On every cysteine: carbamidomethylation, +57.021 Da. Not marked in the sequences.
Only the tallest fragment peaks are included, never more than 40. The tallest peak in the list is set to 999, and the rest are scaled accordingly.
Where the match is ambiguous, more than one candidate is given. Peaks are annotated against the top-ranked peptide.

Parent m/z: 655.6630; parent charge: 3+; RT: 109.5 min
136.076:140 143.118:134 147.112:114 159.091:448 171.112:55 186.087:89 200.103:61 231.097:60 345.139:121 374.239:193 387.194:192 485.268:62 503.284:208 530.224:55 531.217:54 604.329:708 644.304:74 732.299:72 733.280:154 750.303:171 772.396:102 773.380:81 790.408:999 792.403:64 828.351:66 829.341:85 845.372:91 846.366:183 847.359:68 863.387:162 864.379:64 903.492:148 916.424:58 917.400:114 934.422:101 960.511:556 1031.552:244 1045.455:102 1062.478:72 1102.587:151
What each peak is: y1 +K at 147.112; y3 +NL at 374.239; y4 +E at 503.284; y5 +T at 604.329; y6 +W at 790.408; y7 +L at 903.492; y8 +G at 960.511; y9 +A at 1031.552; y10 +A at 1102.587; b2 +AN at 186.087; b5 +NTE at 530.224; b7 +YG at 750.303; b8 +L at 863.387; b9 +A at 934.422; b11 +AG at 1062.478; y4-H2O at 485.268; y6-H2O at 772.396; y6-NH3 at 773.380; y6-NH3++ at 387.194; b7-H2O at 732.299; b7-NH3 at 733.280; b8-H2O at 845.372; b8-NH3 at 846.366; b9-NH3 at 917.400; b11-NH3 at 1045.455; int GL-CO at 143.118; int GL at 171.112; int AAG at 200.103; int TE at 231.097; int NTE at 345.139; int WTEN at 531.217; immonium Y at 136.076; immonium W at 159.091
Best candidate: ANNTEYGLAAGLWTENLK
ID confidence: confident, 99%
Mods: none; Formula: C87H133N23O29; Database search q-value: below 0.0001; Protein match: Aldehyde dehydrogenase (BATR1942_08325, A0ABM5LXD2); Protein positions: 418-435

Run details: Sampled organism(s): Bacillus atrophaeus ATCC 9372. Experimental condition: strain: ATCC 9372; material: spores; extract: SDS-PAGE single band, trypsin digest. Proteolytic enzyme: trypsin. Acquisition was done on Q Exactive HF.